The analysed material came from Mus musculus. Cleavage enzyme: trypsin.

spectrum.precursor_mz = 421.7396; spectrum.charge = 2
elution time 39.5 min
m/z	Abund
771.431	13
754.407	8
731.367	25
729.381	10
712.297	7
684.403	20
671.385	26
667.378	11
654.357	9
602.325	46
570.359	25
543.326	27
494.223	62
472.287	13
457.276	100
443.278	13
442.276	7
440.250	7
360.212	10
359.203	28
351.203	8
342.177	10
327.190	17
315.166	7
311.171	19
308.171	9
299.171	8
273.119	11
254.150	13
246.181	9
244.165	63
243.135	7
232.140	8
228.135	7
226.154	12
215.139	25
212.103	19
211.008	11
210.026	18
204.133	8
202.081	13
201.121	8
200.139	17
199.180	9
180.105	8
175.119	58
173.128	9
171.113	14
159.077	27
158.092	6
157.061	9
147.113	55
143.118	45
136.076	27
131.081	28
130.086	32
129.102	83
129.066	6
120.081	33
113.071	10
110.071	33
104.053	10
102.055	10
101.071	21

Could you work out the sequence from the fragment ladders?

The precursor has m/z 421.7396 and charge 2+, which gives a neutral mass of 841.465 Da.

y series, C-terminal end first, starting from the mass of water plus a proton (19.018):
y1 147.113: +128.095 = K
y2 246.181: +99.068 = V
y4 457.276: +211.095 = perhaps N + P (order unknown)
y5 570.359: +113.083 = L/I
y6 684.403: +114.044 = N
y7 771.431: +87.028 = S
Final y -> MH+: 71.04 = A

b series (read from the N-terminus; start 1.007, a proton):
b2 159.077: +158.070 = perhaps A + S, or G + T (order unknown)
b3 273.119: +114.042 = N

Reading, N- to C-terminus: ASNL[211.095 Da]VK (unresolved stretches are given as masses). Read L as L or I.

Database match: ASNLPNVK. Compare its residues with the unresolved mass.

211.095 = PN (calculated 211.096)
Its calculated mass is 841.466 Da, and the precursor gives 841.465.

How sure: almost certain
Marked peaks: 457.276 [y4], 129.102 [y1-H2O], 147.113 [y1], 130.086 [y1-NH3], 131.081 [a2], 159.077 [b2], 570.359 [y5], 684.403 [y6], 311.171 [int PNV], 771.431 [y7], 273.119 [b3], 667.378 [y6-NH3], 246.181 [y2], 754.407 [y7-NH3], 440.250 [y4-NH3], 315.166 [int SNL]